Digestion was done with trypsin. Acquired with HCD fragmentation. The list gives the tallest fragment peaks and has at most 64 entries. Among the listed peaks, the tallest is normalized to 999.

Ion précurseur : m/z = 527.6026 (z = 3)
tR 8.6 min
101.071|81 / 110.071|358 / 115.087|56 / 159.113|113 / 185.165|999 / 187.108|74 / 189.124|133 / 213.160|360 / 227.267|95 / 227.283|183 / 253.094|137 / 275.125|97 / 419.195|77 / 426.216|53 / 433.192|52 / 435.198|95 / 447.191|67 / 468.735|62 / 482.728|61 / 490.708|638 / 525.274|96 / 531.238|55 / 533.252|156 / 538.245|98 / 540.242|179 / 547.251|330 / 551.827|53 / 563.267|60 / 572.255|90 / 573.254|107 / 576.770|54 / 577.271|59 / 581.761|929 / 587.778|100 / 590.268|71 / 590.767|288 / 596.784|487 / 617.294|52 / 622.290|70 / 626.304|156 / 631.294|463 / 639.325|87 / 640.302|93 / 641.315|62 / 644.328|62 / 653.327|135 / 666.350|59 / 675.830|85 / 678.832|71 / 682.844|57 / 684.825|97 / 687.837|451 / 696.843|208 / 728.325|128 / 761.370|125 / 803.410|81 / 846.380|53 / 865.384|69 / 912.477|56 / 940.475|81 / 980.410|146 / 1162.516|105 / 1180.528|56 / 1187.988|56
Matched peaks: imm. Q (101.07); imm. H (110.07); a2 (185.17); y2 (189.12); b2 (213.16); int(QHHH) (540.24); b10-H2O^2 (587.78); b10^2 (596.78); b11^2 (653.33); y12^2 (684.83); b12-H2O^2 (687.84); b12^2 (696.84); b7 (803.41); a8 (912.48); b8 (940.48)
Leading candidate: IVSTQHHHHDLSVA
Estimated probability: 50%
Alternative assignments: LVSTQHHHHDLSVA, probability 50%